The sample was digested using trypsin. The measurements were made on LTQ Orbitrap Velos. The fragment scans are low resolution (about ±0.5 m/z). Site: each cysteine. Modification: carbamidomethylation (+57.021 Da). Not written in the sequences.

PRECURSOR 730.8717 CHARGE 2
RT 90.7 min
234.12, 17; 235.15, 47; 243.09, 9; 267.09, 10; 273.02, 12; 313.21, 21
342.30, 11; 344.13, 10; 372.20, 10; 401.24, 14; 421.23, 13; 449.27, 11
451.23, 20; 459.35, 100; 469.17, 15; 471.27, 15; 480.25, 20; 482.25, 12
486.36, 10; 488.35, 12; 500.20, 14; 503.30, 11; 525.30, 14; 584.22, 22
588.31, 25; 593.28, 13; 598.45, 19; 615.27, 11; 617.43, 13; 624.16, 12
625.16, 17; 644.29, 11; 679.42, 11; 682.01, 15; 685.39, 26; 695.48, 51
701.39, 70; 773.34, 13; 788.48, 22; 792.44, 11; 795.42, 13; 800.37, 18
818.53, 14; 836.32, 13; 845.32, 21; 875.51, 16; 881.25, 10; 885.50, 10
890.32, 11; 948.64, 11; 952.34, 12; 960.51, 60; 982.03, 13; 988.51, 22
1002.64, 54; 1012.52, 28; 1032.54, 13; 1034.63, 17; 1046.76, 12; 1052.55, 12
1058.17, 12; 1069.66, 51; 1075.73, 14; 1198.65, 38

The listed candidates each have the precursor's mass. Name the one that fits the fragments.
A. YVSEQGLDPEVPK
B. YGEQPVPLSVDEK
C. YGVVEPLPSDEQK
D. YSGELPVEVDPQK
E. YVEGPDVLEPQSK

The peptide is YVEGPDVLEPQSK (E).

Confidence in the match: 99%
Fragment matches: 234.12 [y2], 235.15 [a2], 421.23 [a4], 449.27 [b4], 459.35 [y4], 588.31 [y5], 701.39 [y6], 800.37 [y7], 1002.64 [b9], 1012.52 [y9], 1052.55 [y10-NH3], 1069.66 [y10], 1198.65 [y11]